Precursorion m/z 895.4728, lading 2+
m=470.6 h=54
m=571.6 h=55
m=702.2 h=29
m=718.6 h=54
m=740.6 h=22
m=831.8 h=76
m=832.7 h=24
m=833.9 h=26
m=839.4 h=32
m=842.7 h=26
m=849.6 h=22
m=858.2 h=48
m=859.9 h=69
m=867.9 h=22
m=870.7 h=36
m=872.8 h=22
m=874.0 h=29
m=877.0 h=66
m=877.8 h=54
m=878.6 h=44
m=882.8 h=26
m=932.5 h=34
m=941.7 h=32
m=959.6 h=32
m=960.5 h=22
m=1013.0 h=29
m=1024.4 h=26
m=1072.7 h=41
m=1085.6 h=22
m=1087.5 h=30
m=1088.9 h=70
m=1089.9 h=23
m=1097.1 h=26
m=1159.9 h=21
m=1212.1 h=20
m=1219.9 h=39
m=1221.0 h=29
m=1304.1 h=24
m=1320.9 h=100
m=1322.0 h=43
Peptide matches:
1. SDELDAAWAIFTPLLK (confidence 90%)
Modified residues: none | Monoisotopic mass: 1788.9298 Da | Stretches of unproven order: S1-A6, W8-A9, P13-K16
Assignments:
470.6  y4
571.6  y5
718.6  y6
831.8  y7
832.7  y7 13C
959.6  b9
960.5  b9 13C
1072.7  b10
1088.9  y9
1089.9  y9 13C
1159.9  y10
1219.9  b11
1221.0  b11 13C
1320.9  b12
1322.0  b12 13C

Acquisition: Material from Selaginella moellendorffii was analysed. Recorded for this sample: run type: fraction series; material: green tissue; extract: native protein extract, size exclusion chromatography; fraction: SEC fraction 06. Protein digestion was performed with trypsin. Mass spectrometer: Orbitrap Fusion Lumos. The fragment scans are low resolution (about ±0.5 m/z).